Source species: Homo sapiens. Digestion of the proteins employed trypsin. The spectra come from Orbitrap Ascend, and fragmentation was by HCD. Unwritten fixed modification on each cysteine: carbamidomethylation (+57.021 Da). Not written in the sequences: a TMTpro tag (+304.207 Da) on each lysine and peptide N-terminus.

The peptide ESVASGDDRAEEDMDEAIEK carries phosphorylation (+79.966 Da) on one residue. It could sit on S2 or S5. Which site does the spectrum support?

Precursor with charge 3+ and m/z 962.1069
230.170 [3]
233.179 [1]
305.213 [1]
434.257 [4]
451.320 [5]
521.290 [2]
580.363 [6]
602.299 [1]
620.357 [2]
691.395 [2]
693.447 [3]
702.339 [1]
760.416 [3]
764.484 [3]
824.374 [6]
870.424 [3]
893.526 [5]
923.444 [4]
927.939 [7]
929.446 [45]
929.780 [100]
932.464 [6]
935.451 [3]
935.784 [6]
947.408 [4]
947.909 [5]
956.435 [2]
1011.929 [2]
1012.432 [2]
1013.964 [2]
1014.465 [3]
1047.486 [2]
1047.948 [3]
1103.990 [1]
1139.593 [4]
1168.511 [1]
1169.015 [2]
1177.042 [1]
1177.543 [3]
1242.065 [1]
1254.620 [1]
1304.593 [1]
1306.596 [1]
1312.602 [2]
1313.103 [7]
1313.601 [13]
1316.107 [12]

Supporting ion data: b2 at 521.290, b3 at 620.357 and b4 at 691.395. Fit: S5, not S2. The modification lies on S5, hence ESVAS[Phospho]GDDRAEEDMDEAIEK.

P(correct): 99%
Fragment annotation:
- 451.32: y1
- 580.36: y2
- 693.45: y3
- 764.48: y4
- 893.53: y5
- 1139.59: y7
- 1254.62: y8
- 870.42: y12^2
- 927.94: y13^2
- 1013.96: y15^2
- 434.26: b1
- 521.29: b2
- 620.36: b3
- 691.40: b4
- 1177.04: y19-98^2
- 760.42: b5-98
- 932.46: b7-98
- 1012.43: b7-18
- 1047.49: b8-98
- 602.30: b9-98^2
- 702.34: b11-98^2
- 824.37: b13-98^2
- 947.41: b15-98^2
- 1011.93: b16-98^2
- 1103.99: b18-98^2
- 1168.51: b19-98^2
- 929.45: parent-98^3
- 956.44: parent-17^3
- 305.21: intact tag
- 929.78: parent-98^3 13C
- 947.91: b15-98^2 13C
- 1014.47: y15^2 13C
- 1169.02: b19-98^2 13C